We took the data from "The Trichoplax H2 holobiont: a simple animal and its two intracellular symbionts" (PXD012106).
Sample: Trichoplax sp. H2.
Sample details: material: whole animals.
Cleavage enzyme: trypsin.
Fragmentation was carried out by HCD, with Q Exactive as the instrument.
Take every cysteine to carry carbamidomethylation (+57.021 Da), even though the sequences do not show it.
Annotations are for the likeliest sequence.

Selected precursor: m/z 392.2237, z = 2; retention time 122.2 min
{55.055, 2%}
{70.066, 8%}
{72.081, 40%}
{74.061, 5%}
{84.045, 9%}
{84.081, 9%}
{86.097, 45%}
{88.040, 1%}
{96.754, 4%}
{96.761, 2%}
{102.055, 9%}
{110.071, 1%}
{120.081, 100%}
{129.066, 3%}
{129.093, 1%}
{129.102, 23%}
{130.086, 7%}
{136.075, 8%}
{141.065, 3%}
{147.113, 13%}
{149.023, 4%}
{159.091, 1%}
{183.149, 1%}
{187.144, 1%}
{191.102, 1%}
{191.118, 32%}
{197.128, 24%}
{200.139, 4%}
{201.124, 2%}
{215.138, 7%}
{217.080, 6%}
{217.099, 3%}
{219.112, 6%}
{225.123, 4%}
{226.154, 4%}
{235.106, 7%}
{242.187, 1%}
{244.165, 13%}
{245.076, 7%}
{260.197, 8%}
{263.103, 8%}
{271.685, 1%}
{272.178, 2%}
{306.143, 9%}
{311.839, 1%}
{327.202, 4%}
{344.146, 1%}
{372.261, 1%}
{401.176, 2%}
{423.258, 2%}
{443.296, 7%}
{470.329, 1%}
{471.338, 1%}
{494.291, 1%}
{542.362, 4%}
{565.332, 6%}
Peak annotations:
120.081  imm(F)
86.097  imm(L/I)
191.118  a2+
129.102  y1-H2O+
147.113  y1+
306.143  int. AAY
84.081  imm(K-NH3)
260.197  y2+
136.075  imm(Y)
235.106  int. AY
130.086  y1-NH3+
219.112  b2+
565.332  y5+
423.258  y3+
494.291  y4+
242.187  y2-H2O+
Rank 1: AFAAYLK
P(correct): 0.98
PTMs: none; Monoisotopic mass: 782.4327 Da; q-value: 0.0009; Source protein: 40S ribosomal protein S19 (TRIADDRAFT_38108, B3S4T5); Order taken from the database: A1-F2